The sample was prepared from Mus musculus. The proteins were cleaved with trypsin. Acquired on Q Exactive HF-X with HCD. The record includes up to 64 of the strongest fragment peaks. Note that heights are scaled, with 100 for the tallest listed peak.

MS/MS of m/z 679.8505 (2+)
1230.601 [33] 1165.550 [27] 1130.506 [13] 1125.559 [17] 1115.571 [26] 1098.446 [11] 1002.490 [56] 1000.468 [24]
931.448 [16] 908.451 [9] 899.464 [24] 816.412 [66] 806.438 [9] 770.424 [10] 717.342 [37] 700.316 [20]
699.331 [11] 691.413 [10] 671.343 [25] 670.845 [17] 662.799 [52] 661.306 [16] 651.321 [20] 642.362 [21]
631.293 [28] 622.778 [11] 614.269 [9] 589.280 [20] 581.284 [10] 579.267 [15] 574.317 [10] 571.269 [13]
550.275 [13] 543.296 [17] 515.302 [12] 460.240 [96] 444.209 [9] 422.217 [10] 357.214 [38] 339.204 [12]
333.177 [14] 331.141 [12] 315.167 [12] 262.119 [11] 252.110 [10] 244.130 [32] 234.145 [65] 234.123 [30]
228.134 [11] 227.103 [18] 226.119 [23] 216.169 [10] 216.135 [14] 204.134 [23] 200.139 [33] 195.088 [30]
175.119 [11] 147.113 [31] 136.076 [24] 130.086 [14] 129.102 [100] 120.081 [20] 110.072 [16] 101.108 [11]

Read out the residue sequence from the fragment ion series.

Since the precursor at m/z 679.8505 has charge 2+, its neutral mass is 1357.686 Da.

y ions read from the C-terminal end; the starting point is water plus a proton (19.018):
y1 147.113: +128.095 = K
y2 234.145: +87.032 = S
y4 460.240: +226.095 = a gap consistent with E + P
y5 589.280: +129.040 = E
y6 717.342: +128.062 = Q
y7 816.412: +99.070 = V
y8 1002.490: +186.078 = W
y9 1115.571: +113.081 = L/I
y10 1230.601: +115.030 = D
How far from the last y ion to MH+? 128.09 = K

We read the b series from the N-terminus, starting from a proton (1.007):
b2 244.130: +243.123 = a gap consistent with D + K, or R + S
b3 357.214: +113.084 = L/I
b4 543.296: +186.082 = W
b5 642.362: +99.066 = V
b6 770.424: +128.062 = Q
b7 899.464: +129.040 = E
b9 1125.559: +226.095 = a gap consistent with E + P
From the final b ion to the whole peptide (MH+ minus water): 215.12 = a gap consistent with K + S

From these steps alone: KDLWVQE<226.095>SK. L = Leu or Ile.

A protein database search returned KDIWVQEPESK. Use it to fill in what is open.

226.095 Da is PE, whose residues add up to 226.095.
The whole peptide comes to 1357.688 Da, against 1357.686 measured.

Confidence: 0.99
Fragment ions: a1 = 101.108; y1-18 = 129.102; y1-17 = 130.086; y1 = 147.113; internal-VQ-28 = 200.139; a2 = 216.135; b2-18 = 226.119; b2-17 = 227.103; internal-VQ = 228.134; y2 = 234.145; b2 = 244.130; b3-18 = 339.204; b3 = 357.214; y4 = 460.240; a4 = 515.302; b4 = 543.296; y5-18 = 571.269; y5 = 589.280; b5 = 642.362; precursor-18^2 = 670.845; precursor-17^2 = 671.343; y6-18 = 699.331; y6-17 = 700.316; y6 = 717.342; b6 = 770.424; y7 = 816.412; b7 = 899.464; y8 = 1002.490; y9 = 1115.571; b9 = 1125.559; y10 = 1230.601